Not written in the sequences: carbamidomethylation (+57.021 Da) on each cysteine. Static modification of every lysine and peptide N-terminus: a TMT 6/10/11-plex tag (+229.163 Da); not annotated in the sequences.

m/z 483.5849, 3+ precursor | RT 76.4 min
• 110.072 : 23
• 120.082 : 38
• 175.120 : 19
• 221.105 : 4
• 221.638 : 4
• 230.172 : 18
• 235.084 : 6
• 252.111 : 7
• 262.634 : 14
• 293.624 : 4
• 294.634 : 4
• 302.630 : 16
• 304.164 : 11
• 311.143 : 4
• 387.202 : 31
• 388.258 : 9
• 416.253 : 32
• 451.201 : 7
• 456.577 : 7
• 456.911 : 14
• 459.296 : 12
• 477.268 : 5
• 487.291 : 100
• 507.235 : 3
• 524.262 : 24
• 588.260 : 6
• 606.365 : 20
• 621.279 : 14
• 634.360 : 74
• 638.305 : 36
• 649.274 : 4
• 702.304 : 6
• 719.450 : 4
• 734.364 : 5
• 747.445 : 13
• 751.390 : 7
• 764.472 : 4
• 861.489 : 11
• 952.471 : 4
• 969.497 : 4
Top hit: WAFINHM[+15.9949]ER (confident)
Modifications: oxidation on M7
Calculated monoisotopic mass: 1447.7233 Da
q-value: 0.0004
From protein: Metal dependent phosphohydrolase (Dhaf_2464, B8FU78)
Taxon: Desulfitobacterium hafniense
Assignments:
110.07	Imm-H
120.08	Imm-F
175.12	y(1)
230.17	cleaved tag
252.11	NH internal
262.63	y(4)-CH4SO²⁺
294.63	y(4)²⁺
304.16	y(2)
387.20	y(3)-CH4SO
388.26	a(1)
416.25	b(1)
451.20	y(3)
459.30	a(2)
487.29	b(2)
524.26	y(4)-CH4SO
588.26	y(4)
606.37	a(3)
634.36	b(3)
638.31	y(5)-CH4SO
702.30	y(5)
719.45	a(4)
747.45	b(4)
751.39	y(6)-CH4SO
861.49	b(5)
969.50	y(8)-CH4SO

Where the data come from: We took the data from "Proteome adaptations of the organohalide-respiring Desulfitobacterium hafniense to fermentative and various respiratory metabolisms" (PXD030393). The sample material stems from Desulfitobacterium hafniense DCB-2. Conditions of this sample: strain: DCB-2; material: cells; extract: OFF-Gel peptide fraction; fraction: 09. The protein sample was treated with trypsin for digestion. Recorded with HCD fragmentation (instrument: Orbitrap Fusion Lumos).